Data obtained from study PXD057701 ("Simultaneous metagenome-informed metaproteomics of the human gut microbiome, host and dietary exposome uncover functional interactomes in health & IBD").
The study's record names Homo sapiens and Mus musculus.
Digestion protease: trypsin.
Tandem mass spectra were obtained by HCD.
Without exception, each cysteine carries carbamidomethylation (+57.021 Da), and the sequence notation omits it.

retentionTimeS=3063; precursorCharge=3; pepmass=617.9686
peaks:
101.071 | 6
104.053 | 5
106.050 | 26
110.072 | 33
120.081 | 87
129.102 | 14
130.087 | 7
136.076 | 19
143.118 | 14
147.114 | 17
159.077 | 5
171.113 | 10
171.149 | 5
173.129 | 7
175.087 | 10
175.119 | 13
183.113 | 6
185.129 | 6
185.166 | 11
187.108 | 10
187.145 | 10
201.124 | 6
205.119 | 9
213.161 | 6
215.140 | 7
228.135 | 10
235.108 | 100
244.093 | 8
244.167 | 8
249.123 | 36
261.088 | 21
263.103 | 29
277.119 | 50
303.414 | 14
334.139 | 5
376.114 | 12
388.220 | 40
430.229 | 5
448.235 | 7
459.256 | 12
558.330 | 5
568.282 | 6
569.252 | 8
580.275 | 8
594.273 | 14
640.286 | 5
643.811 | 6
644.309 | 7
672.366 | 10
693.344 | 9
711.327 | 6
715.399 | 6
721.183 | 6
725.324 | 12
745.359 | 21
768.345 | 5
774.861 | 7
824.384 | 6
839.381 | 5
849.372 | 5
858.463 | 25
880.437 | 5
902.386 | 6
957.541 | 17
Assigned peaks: y_1 +S = 106.050; y_2 +V = 205.119; b_2 +DF = 263.103; b_3 +A = 334.139; b_8 = 902.386; b_13²⁺ = 725.324; b_14²⁺ +V = 774.861; b_15²⁺ +V = 824.384; y_2-H2O = 187.108; a_2 = 235.108; internal PNHV = 448.235; Imm-Q = 101.071; Imm-H = 110.072; Imm-F = 120.081
Sequences that fit:
#1 DFASCHLAQAPNHVVVS, probability 0.65
Precursor neutral mass: 1850.884 Da